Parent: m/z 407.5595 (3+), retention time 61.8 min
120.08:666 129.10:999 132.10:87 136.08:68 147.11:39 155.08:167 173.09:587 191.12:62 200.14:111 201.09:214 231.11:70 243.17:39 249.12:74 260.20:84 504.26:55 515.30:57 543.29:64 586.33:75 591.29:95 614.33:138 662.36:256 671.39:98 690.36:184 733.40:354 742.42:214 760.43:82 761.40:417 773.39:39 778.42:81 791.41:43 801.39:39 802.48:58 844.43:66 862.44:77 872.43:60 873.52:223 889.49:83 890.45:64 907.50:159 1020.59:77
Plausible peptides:
1) AEFAERSVAKL, high
Modified residues: none; Explained intensity: 33%; Measured neutral mass: 1219.657 Da; Residues whose order the peaks leave open: A1-E2, E5-A9
Assigned peaks: 120.08 imm(F), 132.10 y1, 173.09 a2, 201.09 b2, 243.17 y2-17, 260.20 y2, 504.26 int FAER, 802.48 y7, 872.43 b8-18, 873.52 y8, 1020.59 y9

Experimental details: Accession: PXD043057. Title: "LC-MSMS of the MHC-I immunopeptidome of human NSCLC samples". Organism: Homo sapiens. Sample conditions: material: lung tumor tissue; clinical group: non-small cell lung carcinoma; extract: MHC class I immunoprecipitation (W6/32), eluted peptides. There was no protease digestion in this experiment. Measured on orbitrap.